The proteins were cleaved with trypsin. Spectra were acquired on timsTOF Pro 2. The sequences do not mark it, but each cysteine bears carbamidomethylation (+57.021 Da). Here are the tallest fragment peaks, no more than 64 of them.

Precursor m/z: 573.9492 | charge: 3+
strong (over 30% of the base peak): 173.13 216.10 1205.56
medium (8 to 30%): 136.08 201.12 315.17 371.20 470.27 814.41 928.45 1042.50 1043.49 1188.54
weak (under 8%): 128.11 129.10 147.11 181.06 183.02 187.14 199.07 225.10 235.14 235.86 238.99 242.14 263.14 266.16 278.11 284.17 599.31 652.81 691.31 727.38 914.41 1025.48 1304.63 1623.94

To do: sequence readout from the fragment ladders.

Since the precursor at m/z 573.9492 has charge 3+, its neutral mass is 1718.826 Da.

The y series goes from the C-terminus, and its starting value is water plus a proton (19.018):
y1 147.11: +128.09 = K
y2 284.17: +137.06 = H
y3 371.20: +87.03 = S
y4 470.27: +99.07 = V
y5 599.31: +129.04 = E
y6 727.38: +128.07 = Q
y7 814.41: +87.03 = S
y8 928.45: +114.04 = N
y9 1042.50: +114.05 = N
y10 1205.56: +163.06 = Y
y11 1304.63: +99.07 = V
MH+ exceeds the last y ion by 415.20, corresponding to a stretch of undetermined residues

So far the sequence reads [gap 415.20]VYNNSQEVSHK, with masses in place of the unread parts.

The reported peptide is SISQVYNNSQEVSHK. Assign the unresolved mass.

The gap of 415.20 is SISQ, calculated 415.207.
Total: 1718.822 Da calculated, 1718.826 Da from the precursor.

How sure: 99%
Explained peaks:
y1-H2O 129.10
imm. Y 136.08
y1 147.11
a2 173.13
b2 201.12
int. SQ 216.10
int. SH 225.10
int. VY-CO 235.14
int. VY 263.14
y2-H2O 266.16
int. YN 278.11
y2 284.17
int. SQV 315.17
y3 371.20
y4 470.27
y5 599.31
y11^2 652.81
y6 727.38
y7 814.41
y8 928.45
y9 1042.50
y10-NH3 1188.54
y10 1205.56
y11 1304.63